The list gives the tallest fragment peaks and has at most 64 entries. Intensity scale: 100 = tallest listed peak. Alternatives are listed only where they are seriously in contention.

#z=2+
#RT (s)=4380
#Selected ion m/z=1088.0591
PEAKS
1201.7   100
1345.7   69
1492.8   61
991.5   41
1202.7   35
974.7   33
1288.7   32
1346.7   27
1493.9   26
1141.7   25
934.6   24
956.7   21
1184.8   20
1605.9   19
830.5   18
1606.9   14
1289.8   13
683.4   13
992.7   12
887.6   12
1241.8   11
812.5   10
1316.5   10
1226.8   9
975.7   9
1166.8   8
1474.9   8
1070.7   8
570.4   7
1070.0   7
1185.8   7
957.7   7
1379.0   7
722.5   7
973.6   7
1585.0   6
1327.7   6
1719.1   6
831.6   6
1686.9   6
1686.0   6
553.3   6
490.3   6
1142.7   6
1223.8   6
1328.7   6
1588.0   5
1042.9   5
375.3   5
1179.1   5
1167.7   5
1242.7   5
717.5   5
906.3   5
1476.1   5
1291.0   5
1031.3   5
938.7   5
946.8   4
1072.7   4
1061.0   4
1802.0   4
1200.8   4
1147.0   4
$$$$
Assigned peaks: y3 = 375.3, y4 = 490.3, y6 = 722.5, y8 = 934.6, y9 = 991.5, y11 = 1201.7, y12 = 1288.7, y13 = 1345.7, y14 = 1492.8, y15 = 1605.9, y16 = 1719.1, b6 = 570.4, b7 = 683.4, b8 = 830.5, b9 = 887.6, b10 = 974.7, b12 = 1184.8, b13 = 1241.8, b16 = 1585.0, b17 = 1686.0, y9-18 = 973.6, y13-18 = 1327.7, y14-18 = 1474.9, y15-18 = 1588.0, b8-18 = 812.5, b10-18 = 956.7, b12-18 = 1166.8, b13-18 = 1223.8, b8 isotope = 831.6, b10 isotope = 975.7, y9 isotope = 992.7, b12 isotope = 1185.8, y11 isotope = 1202.7, b13 isotope = 1242.7, y12 isotope = 1289.8, y13 isotope = 1346.7, y14-18 isotope = 1476.1, y14 isotope = 1493.9, y15 isotope = 1606.9, b17 isotope = 1686.9
Best match: AGVTQIIFGSPLGPDMTN[Deamidated]SIR
Confidence in the match: 95%
Molecular formula: C95H155N25O31S; Monoisotopic mass: 2174.1042 Da

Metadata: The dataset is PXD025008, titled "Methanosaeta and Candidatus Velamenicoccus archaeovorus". Conditions of this sample: run type: fraction series; organism: Methanosaeta and Candidatus Velamenicoccus archaeovorus (enrichment culture); material: cells; medium: methanogenic medium with limonene as carbon source; fraction: gel slice 10. The peptides result from digestion with trypsin. Mass spectrometer: LTQ Orbitrap Velos. Fragmentation method: CID. Fragments were measured at unit resolution, so match them within 0.5 m/z.